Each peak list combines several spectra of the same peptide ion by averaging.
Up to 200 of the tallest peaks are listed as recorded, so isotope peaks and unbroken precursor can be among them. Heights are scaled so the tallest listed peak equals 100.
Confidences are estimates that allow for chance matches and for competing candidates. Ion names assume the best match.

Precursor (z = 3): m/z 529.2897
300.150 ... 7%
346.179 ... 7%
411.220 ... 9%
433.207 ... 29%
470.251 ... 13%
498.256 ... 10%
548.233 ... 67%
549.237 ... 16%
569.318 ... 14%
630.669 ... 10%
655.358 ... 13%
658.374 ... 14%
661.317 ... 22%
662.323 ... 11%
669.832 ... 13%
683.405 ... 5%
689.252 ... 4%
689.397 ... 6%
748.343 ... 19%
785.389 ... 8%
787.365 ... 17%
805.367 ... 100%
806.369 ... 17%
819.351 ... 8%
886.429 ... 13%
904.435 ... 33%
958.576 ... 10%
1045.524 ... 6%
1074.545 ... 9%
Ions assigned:
- y3+ +GNR, 346.179
- y4+ +S, 433.207
- y5+ +D, 548.233
- y6+ +L, 661.317
- y7+ +S, 748.343
- y8+ +G, 805.367
- y9+ +V, 904.435
- y11+ +GI, 1074.545
- b3+ +GEL, 300.150
- b6+ +LVG, 569.318
- y8-H2O+, 787.365
- y9-H2O+, 886.429
- y5+ M+1, 549.237
- y6+ M+1, 662.323
- y8+ M+1, 806.369
Peptide call: GELLVGIVGSLDSGNR (confidence 99%)
Modifications: none
Elemental formula: C67H116N20O24
Theoretical neutral mass: 1584.8471 Da
Intensity explained: 75%
Bond coverage: 10 of 15

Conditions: Source organism: Zea mays. Precursor fragmentation: CID.